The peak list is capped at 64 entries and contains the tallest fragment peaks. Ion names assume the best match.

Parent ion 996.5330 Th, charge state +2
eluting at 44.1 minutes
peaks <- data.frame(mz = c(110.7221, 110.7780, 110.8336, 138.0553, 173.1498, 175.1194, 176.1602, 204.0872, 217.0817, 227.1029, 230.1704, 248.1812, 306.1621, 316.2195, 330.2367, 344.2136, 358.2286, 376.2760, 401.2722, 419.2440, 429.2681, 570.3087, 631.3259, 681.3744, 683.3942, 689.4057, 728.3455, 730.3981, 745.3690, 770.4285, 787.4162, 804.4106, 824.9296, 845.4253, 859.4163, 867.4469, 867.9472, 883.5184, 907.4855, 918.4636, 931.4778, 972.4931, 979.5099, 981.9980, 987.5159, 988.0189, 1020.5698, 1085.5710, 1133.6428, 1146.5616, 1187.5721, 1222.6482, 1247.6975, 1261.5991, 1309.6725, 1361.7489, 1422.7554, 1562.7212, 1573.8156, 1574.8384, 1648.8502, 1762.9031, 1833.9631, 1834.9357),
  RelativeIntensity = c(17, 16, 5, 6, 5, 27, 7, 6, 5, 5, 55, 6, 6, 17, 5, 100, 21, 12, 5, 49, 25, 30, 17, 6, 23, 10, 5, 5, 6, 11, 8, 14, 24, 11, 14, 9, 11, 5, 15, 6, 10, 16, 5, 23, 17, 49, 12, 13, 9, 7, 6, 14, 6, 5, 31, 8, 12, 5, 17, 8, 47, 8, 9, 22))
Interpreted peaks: 175.1194: y1 +R, 306.1621: y2 +M, 419.2440: y3 +I, 631.3259: y5 +PD, 745.3690: y6 +N, 859.4163: y7 +N, 972.4931: y8 +L, 1085.5710: y9 +L, 1222.6482: y10 +H, 1309.6725: y11 +S, 1422.7554: y12 +I, 1648.8502: y14 +PE, 824.9296: y14++, 344.2136: b1 +(tmt)-N, 570.3087: b3 +PE, 683.3942: b4 +I, 770.4285: b5 +S, 907.4855: b6 +H, 1020.5698: b7 +L, 1247.6975: b9 +LN, 1361.7489: b10 +N, 681.3744: b10++, 1573.8156: b12 +PD, 787.4162: b12++, 728.3455: y6-NH3, 316.2195: a1, 988.0189: parent-NH3++, 227.1029: internal PE, 230.1704: cleaved tag
Proposed sequence: (tmt)-NPEISHLLNNPDIMR
Est. probability: 99%
Other candidates: none
Theoretical neutral mass: 1991.0461 Da | Mass error: +2.7 ppm | Matched intensity: 65% | Taxon: Rattus norvegicus

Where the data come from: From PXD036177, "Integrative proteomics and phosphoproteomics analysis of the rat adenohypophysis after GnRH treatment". In terms of species, the sample is from Rattus norvegicus. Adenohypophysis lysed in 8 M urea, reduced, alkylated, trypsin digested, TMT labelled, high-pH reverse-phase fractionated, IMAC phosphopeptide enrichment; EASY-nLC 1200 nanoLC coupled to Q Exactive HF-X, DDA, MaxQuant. Recorded for this sample: material: adenohypophysis; multiplexed conditions: negative control and GnRH (gonadorelin) treated. Protease for the digest: trypsin. MS2 fragmentation method: HCD.